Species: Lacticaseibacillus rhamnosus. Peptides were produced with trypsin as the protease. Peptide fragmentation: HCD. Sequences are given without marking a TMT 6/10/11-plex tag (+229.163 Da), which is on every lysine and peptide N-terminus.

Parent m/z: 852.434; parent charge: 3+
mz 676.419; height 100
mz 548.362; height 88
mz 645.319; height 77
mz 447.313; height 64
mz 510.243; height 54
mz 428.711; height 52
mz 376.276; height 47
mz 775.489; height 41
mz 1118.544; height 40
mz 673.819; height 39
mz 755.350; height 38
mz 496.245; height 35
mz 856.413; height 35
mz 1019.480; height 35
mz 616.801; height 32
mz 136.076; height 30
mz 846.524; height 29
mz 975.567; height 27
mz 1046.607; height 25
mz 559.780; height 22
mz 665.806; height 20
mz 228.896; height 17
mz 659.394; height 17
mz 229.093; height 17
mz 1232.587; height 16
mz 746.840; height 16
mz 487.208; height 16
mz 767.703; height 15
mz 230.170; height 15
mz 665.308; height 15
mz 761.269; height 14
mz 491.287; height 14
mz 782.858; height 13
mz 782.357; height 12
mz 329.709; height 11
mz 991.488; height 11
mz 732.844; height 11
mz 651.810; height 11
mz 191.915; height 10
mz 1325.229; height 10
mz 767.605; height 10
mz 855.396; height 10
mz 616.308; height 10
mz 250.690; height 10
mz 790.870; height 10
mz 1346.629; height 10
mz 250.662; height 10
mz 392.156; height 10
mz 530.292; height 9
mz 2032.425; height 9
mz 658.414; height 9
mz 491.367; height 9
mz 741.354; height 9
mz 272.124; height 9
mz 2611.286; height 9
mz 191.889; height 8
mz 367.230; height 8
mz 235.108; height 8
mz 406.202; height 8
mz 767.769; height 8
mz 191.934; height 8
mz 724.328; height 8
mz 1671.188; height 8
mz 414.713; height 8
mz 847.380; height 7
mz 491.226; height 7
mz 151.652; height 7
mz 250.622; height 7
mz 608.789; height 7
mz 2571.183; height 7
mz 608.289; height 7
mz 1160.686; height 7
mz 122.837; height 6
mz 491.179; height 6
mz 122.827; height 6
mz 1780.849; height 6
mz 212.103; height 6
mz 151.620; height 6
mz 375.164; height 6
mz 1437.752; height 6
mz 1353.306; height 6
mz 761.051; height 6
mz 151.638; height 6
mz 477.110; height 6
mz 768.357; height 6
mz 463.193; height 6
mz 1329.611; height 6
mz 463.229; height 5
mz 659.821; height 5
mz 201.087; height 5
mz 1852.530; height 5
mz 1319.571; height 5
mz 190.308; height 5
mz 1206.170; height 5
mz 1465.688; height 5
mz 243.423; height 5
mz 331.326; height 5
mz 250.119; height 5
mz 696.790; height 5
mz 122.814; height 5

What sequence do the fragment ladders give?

The precursor ion at m/z 852.434 carries charge 3+, so its neutral mass is 2554.280 Da.

The y series goes from the C-terminus, and its starting value is water plus a proton (19.018):
y1 376.276: +357.258 = K(+229.16)
y2 447.313: +71.037 = A
y3 548.362: +101.049 = T
y4 676.419: +128.057 = Q
y5 775.489: +99.070 = V
y6 846.524: +71.035 = A
y7 975.567: +129.043 = E
y8 1046.607: +71.040 = A
y? 1437.752: +391.145 = a stretch of undetermined residues
Last y ion to whole peptide (MH+): 1117.54 = a stretch of undetermined residues

b ladder from the N-terminus, baseline proton = 1.007:
b1 367.230: +366.223 = H with the terminal +229.16
b2 530.292: +163.062 = Y
b3 645.319: +115.027 = D
b5 856.413: +211.094 = tentatively N + P, order unknown
b6 1019.480: +163.067 = Y
b7 1118.544: +99.064 = V
b8 1232.587: +114.043 = N
b9 1346.629: +114.042 = N

Joining the ladders at b 1346.629 and y 1046.607: 163.06 = Y

Combined: HYD<211.094>YVNNYAEAVQTAK. These steps give only the mass of each gap.

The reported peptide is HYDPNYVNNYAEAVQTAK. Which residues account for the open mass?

Gap 211.094 -> PN (211.096)
Its calculated mass is 2554.286 Da, and the precursor gives 2554.280.

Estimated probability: 99%
Fragment assignments: [(136.076, "Imm-Y"), (201.087, "internal AE"), (212.103, "internal PN"), (229.093, "internal NN"), (230.170, "whole tag"), (235.108, "internal YA"), (272.124, "internal AEA"), (329.709, "y4-H2O(2+)"), (367.230, "b1"), (375.164, "internal PNY"), (376.276, "y1"), (392.156, "internal NNY"), (428.711, "b5(2+)"), (447.313, "y2"), (463.193, "internal NNYA"), (491.226, "internal NYVN"), (510.243, "b6(2+)"), (530.292, "b2"), (548.362, "y3"), (559.780, "b7(2+)"), (608.289, "b8-NH3(2+)"), (608.789, "b8-NH3(2+) M+1"), (616.801, "b8(2+)"), (645.319, "b3"), (658.414, "y4-H2O"), (659.394, "y4-NH3"), (665.308, "b9-NH3(2+)"), (665.806, "b9-NH3(2+) M+1"), (673.819, "b9(2+)"), (676.419, "y4"), (746.840, "b10-NH3(2+)"), (755.350, "b10(2+)"), (775.489, "y5"), (782.357, "b11-NH3(2+)"), (782.858, "b11-NH3(2+) M+1"), (790.870, "b11(2+)"), (846.524, "y6"), (855.396, "b12(2+)"), (856.413, "b5"), (975.567, "y7"), (991.488, "a6"), (1019.480, "b6"), (1046.607, "y8"), (1118.544, "b7"), (1232.587, "b8"), (1329.611, "b9-NH3"), (1346.629, "b9"), (1437.752, "y11")]